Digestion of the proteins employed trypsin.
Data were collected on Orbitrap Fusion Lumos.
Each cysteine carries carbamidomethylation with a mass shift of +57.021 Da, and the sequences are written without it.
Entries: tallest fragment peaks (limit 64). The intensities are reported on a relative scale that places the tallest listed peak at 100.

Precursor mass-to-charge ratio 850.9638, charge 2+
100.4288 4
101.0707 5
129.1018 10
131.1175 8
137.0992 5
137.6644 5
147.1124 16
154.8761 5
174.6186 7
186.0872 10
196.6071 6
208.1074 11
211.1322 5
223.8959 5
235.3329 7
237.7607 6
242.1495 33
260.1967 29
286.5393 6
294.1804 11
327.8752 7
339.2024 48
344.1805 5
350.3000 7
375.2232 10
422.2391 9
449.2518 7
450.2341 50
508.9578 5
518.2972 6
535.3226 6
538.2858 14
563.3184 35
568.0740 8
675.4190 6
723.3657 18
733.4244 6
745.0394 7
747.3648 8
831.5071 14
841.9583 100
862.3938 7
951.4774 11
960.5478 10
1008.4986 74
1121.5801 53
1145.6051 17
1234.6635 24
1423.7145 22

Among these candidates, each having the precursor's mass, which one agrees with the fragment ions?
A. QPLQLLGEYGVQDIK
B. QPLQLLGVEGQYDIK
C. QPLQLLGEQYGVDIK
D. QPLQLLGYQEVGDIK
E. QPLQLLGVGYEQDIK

Candidate B. Number of matched b and y ions: 8 for A, 10 for B, 8 for C, 8 for D and 8 for E.

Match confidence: confident
Identified fragments:
101.0707	a1+
129.1018	y1-H2O+
147.1124	y1+
186.0872	int. GQ
208.1074	b2-H2O+
242.1495	int. LQ
260.1967	y2+
339.2024	b3+
375.2232	y3+
449.2518	b4-H2O+
450.2341	b4-NH3+
538.2858	y4+
563.3184	b5-NH3+
675.4190	b6-H2O+
723.3657	y6+
733.4244	b7-NH3+
831.5071	b8-H2O+
841.9583	parent-H2O++
951.4774	y8+
960.5478	b9-H2O+
1008.4986	y9+
1121.5801	y10+
1234.6635	y11+
1423.7145	b13-H2O+